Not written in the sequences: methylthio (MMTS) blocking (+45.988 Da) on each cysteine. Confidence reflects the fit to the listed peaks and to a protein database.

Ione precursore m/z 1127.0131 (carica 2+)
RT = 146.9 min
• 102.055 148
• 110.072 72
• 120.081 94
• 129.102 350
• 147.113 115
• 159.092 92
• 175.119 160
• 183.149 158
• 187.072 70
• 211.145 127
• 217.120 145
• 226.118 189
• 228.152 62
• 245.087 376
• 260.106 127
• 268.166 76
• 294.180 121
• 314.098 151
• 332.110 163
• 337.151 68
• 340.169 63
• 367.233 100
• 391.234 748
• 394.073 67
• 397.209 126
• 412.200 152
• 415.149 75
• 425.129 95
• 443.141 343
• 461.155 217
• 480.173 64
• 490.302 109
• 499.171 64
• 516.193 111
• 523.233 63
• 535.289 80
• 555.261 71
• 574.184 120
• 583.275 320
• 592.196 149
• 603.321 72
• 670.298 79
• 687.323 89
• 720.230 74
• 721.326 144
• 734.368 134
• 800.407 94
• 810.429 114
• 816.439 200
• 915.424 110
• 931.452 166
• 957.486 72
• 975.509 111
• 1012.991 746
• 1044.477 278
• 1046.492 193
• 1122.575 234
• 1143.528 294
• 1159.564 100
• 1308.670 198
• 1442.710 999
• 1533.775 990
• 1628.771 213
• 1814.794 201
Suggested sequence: ESDEMQPQWFQLDEVPFK - 0.99
Modified residues: none
Elemental formula: C102H145N23O33S
Intensity explained: 42%
Backbone bonds with an ion: 12 of 17
Protein's organism: Gallus gallus
Observed mass: 2252.012 Da
Order not shown by the fragments: E1-D3, P7-Q8, Q11-L12, D13-E14
Labelled peaks:
a1 102.06
imm(F) 120.08
y1-H2O 129.10
y1 147.11
imm(W) 159.09
y2 294.18
b3-H2O 314.10
b3 332.11
y3 391.23
int PQW 412.20
b4-H2O 443.14
b4 461.16
y4 490.30
b5-H2O 574.18
b5 592.20
int PQWFQ 687.32
y6 734.37
int PQWFQL 800.41
y8-H2O 957.49
y8 975.51
y9 1122.58
y10 1308.67
y12 1533.78

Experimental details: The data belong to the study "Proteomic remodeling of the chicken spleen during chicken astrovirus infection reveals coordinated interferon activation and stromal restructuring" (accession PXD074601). The specimen is from Gallus gallus. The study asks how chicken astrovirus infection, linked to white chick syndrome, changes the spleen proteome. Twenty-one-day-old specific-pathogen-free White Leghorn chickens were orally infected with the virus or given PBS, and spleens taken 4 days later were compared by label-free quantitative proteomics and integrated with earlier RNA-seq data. Sample conditions: strain: specific-pathogen-free White Leghorn; material: spleen; time: 4 days post-infection. The digestion used trypsin. The measurements were made on Q Exactive.